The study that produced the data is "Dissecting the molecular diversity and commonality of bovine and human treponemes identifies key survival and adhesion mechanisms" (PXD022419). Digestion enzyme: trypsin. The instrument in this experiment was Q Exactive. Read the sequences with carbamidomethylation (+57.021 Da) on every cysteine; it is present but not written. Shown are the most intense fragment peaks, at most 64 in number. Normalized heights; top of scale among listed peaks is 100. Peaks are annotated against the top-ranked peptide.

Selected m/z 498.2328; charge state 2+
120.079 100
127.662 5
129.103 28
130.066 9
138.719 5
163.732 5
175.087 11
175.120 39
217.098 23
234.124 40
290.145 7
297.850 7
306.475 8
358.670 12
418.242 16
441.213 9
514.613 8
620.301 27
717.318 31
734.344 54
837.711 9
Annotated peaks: 120.079 [F immonium], 175.120 [y1], 234.124 [a2], 290.145 [y2], 358.670 [y6-H2O^2], 418.242 [y3], 441.213 [y7^2], 620.301 [y5], 717.318 [y6-NH3], 734.344 [y6]
Top hit: NFNSDKDR
Match confidence: secure
Modified residues: none
Elemental formula: C40H62N14O16
Calculated mass: 994.4468 Da
Precursor error: +4.2 ppm
Cleavages seen: 6 of 7
Observed mass: 994.451 Da
Residues the ladder does not order: S4-D5